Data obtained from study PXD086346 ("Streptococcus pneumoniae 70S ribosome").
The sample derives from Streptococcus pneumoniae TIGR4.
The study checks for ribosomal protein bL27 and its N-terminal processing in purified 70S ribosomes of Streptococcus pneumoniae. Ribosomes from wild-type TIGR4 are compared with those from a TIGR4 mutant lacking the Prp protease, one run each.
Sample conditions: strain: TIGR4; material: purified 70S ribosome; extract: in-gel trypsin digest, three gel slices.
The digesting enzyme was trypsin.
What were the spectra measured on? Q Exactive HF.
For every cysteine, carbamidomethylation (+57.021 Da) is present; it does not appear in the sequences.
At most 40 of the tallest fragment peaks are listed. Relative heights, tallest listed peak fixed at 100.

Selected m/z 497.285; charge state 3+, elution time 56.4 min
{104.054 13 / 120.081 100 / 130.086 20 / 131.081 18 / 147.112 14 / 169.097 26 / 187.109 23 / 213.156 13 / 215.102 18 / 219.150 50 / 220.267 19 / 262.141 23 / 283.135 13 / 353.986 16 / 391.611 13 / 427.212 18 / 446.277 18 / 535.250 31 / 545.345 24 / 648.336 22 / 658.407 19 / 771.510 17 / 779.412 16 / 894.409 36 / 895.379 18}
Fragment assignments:
- 147.112: y1 +K
- 446.277: y4 +GNK
- 545.345: y5 +V
- 771.510: y7 +LL
- 130.086: y1-NH3
- 219.150: a2
- 169.097: int VS-H2O
- 187.109: int VS
- 215.102: int DV
- 120.081: immonium F
Putative peptide: FVSGNDVLLVGNKK
Conf.: 0.90
Elemental formula: C67H112N18O20; Intensity explained: 52%; Source protein: GTP-binding protein (SP_1749, A0A0H2UR97); Measured neutral mass: 1488.833 Da